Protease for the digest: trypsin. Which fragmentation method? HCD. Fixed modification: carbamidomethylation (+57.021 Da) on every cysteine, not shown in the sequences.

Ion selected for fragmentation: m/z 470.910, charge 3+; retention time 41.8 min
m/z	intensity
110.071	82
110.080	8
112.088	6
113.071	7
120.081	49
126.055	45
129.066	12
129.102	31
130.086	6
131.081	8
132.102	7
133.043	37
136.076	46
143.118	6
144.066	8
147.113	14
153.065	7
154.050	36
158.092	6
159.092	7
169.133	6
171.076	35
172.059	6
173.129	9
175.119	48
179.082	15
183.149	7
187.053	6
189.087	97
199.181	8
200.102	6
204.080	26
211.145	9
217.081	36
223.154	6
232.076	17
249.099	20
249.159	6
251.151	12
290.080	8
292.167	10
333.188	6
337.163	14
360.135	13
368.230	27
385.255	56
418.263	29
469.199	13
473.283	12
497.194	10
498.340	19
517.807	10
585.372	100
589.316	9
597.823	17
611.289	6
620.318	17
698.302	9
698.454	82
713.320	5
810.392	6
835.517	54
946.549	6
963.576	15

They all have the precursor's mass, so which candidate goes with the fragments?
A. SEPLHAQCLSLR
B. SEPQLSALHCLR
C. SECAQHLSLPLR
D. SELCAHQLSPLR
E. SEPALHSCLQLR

SECAQHLSLPLR, listed as C. Matched b and y fragment ions: 3 for A, 3 for B, 11 for C, 6 for D and 3 for E.

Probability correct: 99%
Ions assigned: 175.12 y1 | 385.26 y3 | 498.34 y4 | 585.37 y5 | 698.45 y6 | 835.52 y7 | 418.26 y7²⁺ | 963.58 y8 | 517.81 y9²⁺ | 597.82 y10²⁺ | 217.08 b2 | 158.09 y1-NH3 | 368.23 y3-NH3 | 946.55 y8-NH3 | 473.28 y8-H2O²⁺ | 589.32 y10-NH3²⁺ | 189.09 a2 | 183.15 LP-CO internal | 200.10 AQ internal | 204.08 CA-CO internal | 211.15 LP internal | 223.15 HL-CO internal | 232.08 CA internal | 251.15 HL internal | 290.08 EC internal | 337.16 AQH internal | 360.14 CAQ internal | 497.19 CAQH internal | 110.07 immonium H | 112.09 immonium R-NH3 | 133.04 immonium C(cam)